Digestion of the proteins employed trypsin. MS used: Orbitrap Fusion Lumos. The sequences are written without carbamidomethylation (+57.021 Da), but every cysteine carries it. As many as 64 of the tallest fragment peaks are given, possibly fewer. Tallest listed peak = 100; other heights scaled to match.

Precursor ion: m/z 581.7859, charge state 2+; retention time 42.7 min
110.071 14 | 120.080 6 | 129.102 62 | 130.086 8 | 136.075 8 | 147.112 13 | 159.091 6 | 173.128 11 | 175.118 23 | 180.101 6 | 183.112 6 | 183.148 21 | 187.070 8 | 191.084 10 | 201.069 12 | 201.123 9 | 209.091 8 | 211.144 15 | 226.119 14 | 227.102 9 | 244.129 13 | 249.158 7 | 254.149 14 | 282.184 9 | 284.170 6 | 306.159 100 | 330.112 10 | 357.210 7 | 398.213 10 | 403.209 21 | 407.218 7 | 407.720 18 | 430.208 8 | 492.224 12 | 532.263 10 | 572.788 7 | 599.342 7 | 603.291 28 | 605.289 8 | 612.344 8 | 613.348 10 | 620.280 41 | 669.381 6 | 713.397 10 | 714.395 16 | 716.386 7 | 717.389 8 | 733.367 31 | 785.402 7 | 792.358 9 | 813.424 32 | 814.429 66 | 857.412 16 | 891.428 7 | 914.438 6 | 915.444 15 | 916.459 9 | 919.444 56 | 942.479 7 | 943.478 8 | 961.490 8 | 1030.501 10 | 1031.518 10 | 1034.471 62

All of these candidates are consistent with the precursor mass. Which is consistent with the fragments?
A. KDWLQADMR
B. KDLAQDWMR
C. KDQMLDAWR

KDWLQADMR, choice A. Matched b and y ions by option: 10 for A, 7 for B and 4 for C.

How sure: confident, 99%
Fragment matches:
- y1, 175.118
- y2, 306.159
- y4, 492.224
- y5, 620.280
- y6, 733.367
- y7, 919.444
- y8, 1034.471
- b2, 244.129
- b3, 430.208
- b7, 857.412
- b2-H2O, 226.119
- b2-NH3, 227.102
- imm(W), 159.091